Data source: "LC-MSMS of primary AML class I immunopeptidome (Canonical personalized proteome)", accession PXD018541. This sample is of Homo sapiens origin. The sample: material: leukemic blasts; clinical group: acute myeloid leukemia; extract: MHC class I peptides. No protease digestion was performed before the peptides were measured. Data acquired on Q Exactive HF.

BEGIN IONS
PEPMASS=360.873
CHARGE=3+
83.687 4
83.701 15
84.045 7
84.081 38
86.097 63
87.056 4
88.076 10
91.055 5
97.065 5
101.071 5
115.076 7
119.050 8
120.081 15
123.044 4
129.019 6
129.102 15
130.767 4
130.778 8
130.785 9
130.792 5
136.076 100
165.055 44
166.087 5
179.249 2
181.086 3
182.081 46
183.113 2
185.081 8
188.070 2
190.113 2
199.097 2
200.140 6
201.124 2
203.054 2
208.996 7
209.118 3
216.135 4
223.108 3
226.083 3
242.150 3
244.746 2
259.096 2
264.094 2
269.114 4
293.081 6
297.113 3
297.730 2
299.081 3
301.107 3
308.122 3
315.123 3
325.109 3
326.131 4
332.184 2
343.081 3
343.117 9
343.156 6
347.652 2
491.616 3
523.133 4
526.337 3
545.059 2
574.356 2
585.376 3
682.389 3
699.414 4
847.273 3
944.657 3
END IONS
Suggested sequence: KSKLQNLSY
Assignment confidence: 0.99
Modifications: none | Explained intensity: 49% | Source protein: Engulfment and cell motility protein 1 (ELMO1, Q92556) | Residues: 503-511 | Protein's organism: Homo sapiens | Observed mass: 1079.597 Da | Order taken from the database: K1-S2, K3-Q5
Peak identities:
  84.045 imm. Q-NH3
  84.081 imm. K-NH3
  86.097 imm. L/I
  87.056 imm. N
  101.071 imm. Q
  136.076 imm. Y
  182.081 y1
  216.135 b2
  269.114 y2
  585.376 b5
  682.389 b6-NH3
  699.414 b6